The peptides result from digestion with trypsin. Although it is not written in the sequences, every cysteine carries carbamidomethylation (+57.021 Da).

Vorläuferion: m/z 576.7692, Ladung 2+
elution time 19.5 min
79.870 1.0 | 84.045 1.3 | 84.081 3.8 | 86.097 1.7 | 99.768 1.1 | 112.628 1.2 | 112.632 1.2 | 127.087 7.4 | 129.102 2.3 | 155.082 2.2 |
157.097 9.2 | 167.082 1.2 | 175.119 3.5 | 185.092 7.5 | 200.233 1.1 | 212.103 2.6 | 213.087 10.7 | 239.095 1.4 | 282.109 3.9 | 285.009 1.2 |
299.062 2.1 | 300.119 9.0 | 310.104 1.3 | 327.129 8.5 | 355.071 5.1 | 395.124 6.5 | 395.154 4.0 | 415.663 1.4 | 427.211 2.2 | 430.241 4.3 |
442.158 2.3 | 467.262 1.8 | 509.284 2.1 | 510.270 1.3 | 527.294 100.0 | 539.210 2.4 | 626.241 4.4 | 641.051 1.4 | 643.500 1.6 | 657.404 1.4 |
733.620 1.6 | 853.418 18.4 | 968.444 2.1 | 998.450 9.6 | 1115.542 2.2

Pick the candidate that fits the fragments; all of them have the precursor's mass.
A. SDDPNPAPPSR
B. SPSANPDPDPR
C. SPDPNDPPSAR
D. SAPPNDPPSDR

Choice C, SPDPNDPPSAR. b and y ions matched to peaks: 3 for A, 3 for B, 9 for C and 1 for D.

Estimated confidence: confident
Labelled peaks: 527.294 y5, 853.418 y8, 213.087 int(PD), 157.097 a2, 300.119 b3, 327.129 int(DPN), 185.092 b2, 626.241 b6, 430.241 y4, 282.109 b3-18, 175.119 y1, 212.103 int(PN), 539.210 int(PDPND), 442.158 int(DPND), 427.211 y8(2+), 509.284 y5-18, 968.444 y9, 510.270 y5-17, 167.082 b2-18